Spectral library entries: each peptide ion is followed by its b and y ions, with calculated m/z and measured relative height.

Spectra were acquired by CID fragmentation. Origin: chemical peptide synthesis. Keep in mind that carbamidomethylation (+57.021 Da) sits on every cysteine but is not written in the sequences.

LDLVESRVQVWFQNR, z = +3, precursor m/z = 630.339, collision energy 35
229.118 60 b2
282.648 10 y4^2
289.162 20 y2
342.202 140 b3
375.688 80 y5^2
407.227 40 b7^2
417.220 80 y3
425.222 50 y6^2
441.271 120 b4
456.761 80 b8^2
489.251 60 y7^2
520.790 210 b9^2
538.785 50 y8^2
564.289 230 y4
570.313 270 b5
616.836 50 y9^2
657.345 20 b6
660.352 230 y10^2
663.364 130 b11^2
724.873 999 y11^2
736.898 40 b12^2
750.368 270 y5
774.408 470 y12^2
800.928 40 b13^2
813.446 60 b7
830.950 749 y13^2
849.437 150 y6
857.949 60 b14^2
888.463 140 y14^2
912.515 60 b8
977.495 50 y7
1040.573 30 b9
1076.564 20 y8
1139.642 60 b10

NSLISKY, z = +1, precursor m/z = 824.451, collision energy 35
310.176 120 y2
315.166 999 b3
397.208 490 y3
428.250 559 b4
510.292 240 y4
515.282 300 b5
623.376 120 y5
643.377 529 b6
710.408 70 y6

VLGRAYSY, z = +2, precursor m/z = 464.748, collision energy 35
182.081 220 y1
213.160 230 b2
213.645 30 b4^2
269.113 270 y2
270.181 30 b3
374.211 40 b7^2
415.214 100 y7^2
426.282 30 b4
432.177 30 y3
497.319 50 b5
503.214 10 y4
659.315 10 y5
660.383 390 b6
716.336 999 y6
747.415 320 b7
829.420 110 y7

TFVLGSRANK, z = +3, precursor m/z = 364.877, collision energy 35
249.123 150 b2
316.677 40 y6^2
348.192 30 b3
373.219 90 y7^2
422.754 999 y8^2
461.276 20 b4
496.288 90 y9^2

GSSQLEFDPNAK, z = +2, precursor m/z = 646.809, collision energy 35
218.150 10 y2
332.193 20 y3
360.151 40 b4
410.695 20 y7^2
429.246 709 y4
467.237 20 y8^2
473.235 240 b5
531.267 120 y9^2
544.273 460 y5
574.783 280 y10^2
602.278 270 b6
618.299 120 y11^2
691.341 779 y6
749.346 200 b7
820.384 999 y7
864.373 330 b8
933.468 440 y8
1061.526 20 y9
1075.469 20 b10
1146.506 90 b11

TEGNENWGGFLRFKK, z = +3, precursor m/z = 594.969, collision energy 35
231.098 102 b2
476.790 23 y8^2
531.205 11 b5
569.830 23 y9^2
578.377 68 y4
626.851 91 y10^2
691.461 45 y5
748.394 114 y12^2
776.905 999 y13^2
818.897 23 b14^2
841.426 91 y14^2